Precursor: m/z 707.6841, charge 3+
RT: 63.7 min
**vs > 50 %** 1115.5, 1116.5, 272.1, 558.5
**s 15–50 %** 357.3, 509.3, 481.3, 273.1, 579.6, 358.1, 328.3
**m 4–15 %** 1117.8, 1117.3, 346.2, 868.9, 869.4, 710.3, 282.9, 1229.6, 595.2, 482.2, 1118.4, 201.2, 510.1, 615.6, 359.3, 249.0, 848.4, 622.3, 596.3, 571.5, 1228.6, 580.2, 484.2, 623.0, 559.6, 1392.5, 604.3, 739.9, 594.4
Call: VGDIPTFYIPGNHDIGYSR
ID confidence: very high
Could also be: nothing close
Calculated monoisotopic mass: 2120.0327 Da; Precursor mass error: -1.1 ppm; Explained intensity: 54%
Assigned peaks:
y5 595.2
y6 710.3
y8^2+ 481.3
y10 1115.5
y10^2+ 558.5
y11 1228.6
y15^2+ 868.9
y15^3+ 579.6
b3 272.1
y4 or b5 482.2
y10 isotope 1116.5

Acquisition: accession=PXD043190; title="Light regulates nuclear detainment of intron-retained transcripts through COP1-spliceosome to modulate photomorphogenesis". The sample was taken from Arabidopsis thaliana. Conditions of this sample: genotype: DCS5 overexpression (YFP tag); treatment: immunoprecipitation bait DCS5 (YFP tag). The digest was prepared with trypsin. Fragment spectra were generated by HCD and measured on Orbitrap Fusion. Fragment m/z values are accurate only to about 0.5.